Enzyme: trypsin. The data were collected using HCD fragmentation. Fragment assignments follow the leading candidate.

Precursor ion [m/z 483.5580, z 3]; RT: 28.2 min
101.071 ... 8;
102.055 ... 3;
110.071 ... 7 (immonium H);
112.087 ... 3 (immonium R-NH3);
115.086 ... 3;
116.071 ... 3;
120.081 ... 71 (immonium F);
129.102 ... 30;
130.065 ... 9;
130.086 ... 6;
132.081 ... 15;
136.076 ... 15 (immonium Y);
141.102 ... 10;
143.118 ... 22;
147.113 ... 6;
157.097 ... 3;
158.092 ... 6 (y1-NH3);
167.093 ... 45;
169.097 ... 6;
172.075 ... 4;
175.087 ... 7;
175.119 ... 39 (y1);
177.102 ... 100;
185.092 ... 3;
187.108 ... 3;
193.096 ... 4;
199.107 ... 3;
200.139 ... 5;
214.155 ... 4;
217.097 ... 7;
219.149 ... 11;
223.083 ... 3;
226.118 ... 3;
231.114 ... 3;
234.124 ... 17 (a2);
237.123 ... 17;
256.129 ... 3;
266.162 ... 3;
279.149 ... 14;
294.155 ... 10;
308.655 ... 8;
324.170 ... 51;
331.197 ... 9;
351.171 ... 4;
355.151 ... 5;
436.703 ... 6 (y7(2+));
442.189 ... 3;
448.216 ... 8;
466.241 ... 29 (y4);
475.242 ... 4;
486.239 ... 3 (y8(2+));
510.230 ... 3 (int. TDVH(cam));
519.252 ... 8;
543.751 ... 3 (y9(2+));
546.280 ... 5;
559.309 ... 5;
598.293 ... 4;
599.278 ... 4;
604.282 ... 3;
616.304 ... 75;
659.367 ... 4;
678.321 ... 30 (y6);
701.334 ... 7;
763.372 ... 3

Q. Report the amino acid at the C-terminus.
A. Arginine (R).

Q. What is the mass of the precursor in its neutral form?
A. 1447.652 Da = 3 × (m/z − 1.00728).

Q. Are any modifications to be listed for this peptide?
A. Yes. To be listed: carbamidomethylation on H6.

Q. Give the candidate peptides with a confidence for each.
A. NFTDVH(cam)PDYGAR, 0.90

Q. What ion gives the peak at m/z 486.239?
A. m/z 486.239 = y8(2+); the last 8 residues (VHPDYGAR), charge 2+.

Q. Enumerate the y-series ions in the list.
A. y1, y4, y6, y7, y8 and y9.

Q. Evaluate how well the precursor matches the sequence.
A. Theory gives m/z 483.5566; the error is then +2.8 ppm.